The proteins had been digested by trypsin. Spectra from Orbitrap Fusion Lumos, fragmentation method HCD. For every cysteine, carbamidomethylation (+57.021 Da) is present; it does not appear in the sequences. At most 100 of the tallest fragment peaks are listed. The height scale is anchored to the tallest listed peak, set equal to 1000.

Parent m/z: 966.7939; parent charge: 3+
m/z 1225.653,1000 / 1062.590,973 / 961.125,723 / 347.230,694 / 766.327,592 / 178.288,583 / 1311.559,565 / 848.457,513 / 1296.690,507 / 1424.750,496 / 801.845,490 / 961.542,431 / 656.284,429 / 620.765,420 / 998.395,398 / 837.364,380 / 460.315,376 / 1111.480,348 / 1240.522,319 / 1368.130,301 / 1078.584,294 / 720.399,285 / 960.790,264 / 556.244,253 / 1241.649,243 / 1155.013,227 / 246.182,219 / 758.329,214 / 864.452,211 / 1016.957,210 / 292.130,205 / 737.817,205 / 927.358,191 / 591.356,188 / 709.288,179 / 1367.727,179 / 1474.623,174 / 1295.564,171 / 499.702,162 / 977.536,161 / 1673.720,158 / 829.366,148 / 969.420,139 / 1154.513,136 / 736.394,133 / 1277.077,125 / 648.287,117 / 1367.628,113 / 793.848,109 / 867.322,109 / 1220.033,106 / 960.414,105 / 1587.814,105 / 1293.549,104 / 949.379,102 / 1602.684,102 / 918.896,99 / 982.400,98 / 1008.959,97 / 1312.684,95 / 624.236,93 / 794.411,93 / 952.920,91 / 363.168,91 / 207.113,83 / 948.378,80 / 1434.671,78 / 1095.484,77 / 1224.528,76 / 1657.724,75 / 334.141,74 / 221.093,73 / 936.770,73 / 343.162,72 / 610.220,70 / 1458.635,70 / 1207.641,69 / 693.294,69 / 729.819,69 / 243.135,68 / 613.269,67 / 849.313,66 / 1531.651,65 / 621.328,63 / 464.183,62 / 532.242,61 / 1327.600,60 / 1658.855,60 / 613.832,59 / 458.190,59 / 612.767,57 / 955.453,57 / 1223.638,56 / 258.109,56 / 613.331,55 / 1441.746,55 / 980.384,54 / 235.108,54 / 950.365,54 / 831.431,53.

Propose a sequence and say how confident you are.
1. FGEM[+15.9949]EVW[+31.9898]ALEAYGAAYTLQEMLTVK, 90%

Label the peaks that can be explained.
207.113 -> internal-AY-CO, 221.093 -> internal-YG, 235.108 -> internal-AY, 243.135 -> internal-LE, 246.182 -> y2, 258.109 -> internal-QE, 292.130 -> internal-AYG, 334.141 -> b3, 347.230 -> y3, 363.168 -> internal-AYGA, 460.315 -> y4, 532.242 -> internal-W[+31.9898]ALE, 591.356 -> y5, 610.220 -> b5, 613.331 -> y10^2, 613.832 -> y10^2+i, 709.288 -> b6, 720.399 -> y6, 794.411 -> y14^2, 831.431 -> y7-NH3, 848.457 -> y7, 927.358 -> b7, 960.790 -> p-H2O^3, 961.125 -> p-NH3^3, 961.542 -> y8, 980.384 -> b8-H2O, 998.395 -> b8, 1062.590 -> y9, 1111.480 -> b9, 1207.641 -> y10-H2O, 1225.653 -> y10, 1240.522 -> b10, 1293.549 -> b11-H2O, 1296.690 -> y11, 1311.559 -> b11, 1367.628 -> y24-NH3^2, 1367.727 -> y12, 1368.130 -> y24-NH3^2+i, 1424.750 -> y13, 1474.623 -> b12, 1531.651 -> b13, 1587.814 -> y14, 1602.684 -> b14, 1658.855 -> y15, 1673.720 -> b15

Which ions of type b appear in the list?
b3, b5, b6, b7, b8, b9, b10, b11, b12, b13, b14 and b15.

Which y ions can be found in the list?
y2, y3, y4, y5, y6, y7, y8, y9, y10, y11, y12, y13, y14 and y15.

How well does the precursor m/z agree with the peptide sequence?
The deviation from the calculated m/z of 966.7907 is +3.3 ppm.

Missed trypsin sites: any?
It has none.